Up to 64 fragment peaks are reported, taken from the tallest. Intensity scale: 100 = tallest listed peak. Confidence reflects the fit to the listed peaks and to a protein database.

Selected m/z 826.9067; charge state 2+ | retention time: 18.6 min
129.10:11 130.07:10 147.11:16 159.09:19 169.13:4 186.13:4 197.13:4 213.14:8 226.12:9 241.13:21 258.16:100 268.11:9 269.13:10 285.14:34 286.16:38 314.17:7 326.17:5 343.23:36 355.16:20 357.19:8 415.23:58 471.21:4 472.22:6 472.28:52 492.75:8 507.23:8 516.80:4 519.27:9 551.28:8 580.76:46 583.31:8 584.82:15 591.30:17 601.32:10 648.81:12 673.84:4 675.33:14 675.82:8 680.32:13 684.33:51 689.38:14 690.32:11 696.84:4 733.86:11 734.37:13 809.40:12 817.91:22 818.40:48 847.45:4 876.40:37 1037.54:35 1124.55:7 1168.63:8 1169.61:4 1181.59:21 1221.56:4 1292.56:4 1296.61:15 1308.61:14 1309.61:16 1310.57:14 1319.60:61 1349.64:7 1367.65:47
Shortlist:
#1 WVADGSPNHSTGTPVK | almost certain, 99%
Modifications: none
Formula: C72H109N21O24
Theoretical neutral mass: 1651.7954 Da
Cleavages seen: 8 of 15
Organism: Psylliodes chrysocephalus
Precursor neutral mass: 1651.799 Da
Ion assignments:
129.10 11 y1-18
130.07 10 none
147.11 16 y1
159.09 19 immonium W
169.13 4 internal PV-28
186.13 4 none
197.13 4 internal PV
213.14 8 none
226.12 9 none
241.13 21 none
258.16 100 a2
268.11 9 none
269.13 10 none
285.14 34 none
286.16 38 b2
314.17 7 none
326.17 5 none
343.23 36 y3
355.16 20 none
357.19 8 b3
415.23 58 none
471.21 4 none
472.22 6 b4
472.28 52 none
492.75 8 none
507.23 8 none
516.80 4 none
519.27 9 y10(2+)
551.28 8 none
580.76 46 none
583.31 8 none
584.82 15 none
591.30 17 y12(2+)
601.32 10 none
648.81 12 y13(2+)
673.84 4 none
675.33 14 y14-18(2+)
675.82 8 y14-17(2+)
680.32 13 none
684.33 51 y14(2+)
689.38 14 y7
690.32 11 none
696.84 4 none
733.86 11 y15(2+)
734.37 13 y15(2+) M+1
809.40 12 none
817.91 22 p-18(2+)
818.40 48 p-17(2+)
847.45 4 none
876.40 37 none
1037.54 35 y10
1124.55 7 none
1168.63 8 none
1169.61 4 none
1181.59 21 y12
1221.56 4 none
1292.56 4 b13-18
1296.61 15 y13
1308.61 14 none
1309.61 16 none
1310.57 14 b13
1319.60 61 none
1349.64 7 y14-18
1367.65 47 y14

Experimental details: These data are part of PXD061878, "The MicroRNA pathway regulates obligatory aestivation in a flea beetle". Organism(s): Psylliodes chrysocephalus. Cleavage enzyme: trypsin. Acquisition details: instrument Q Exactive, fragmentation HCD.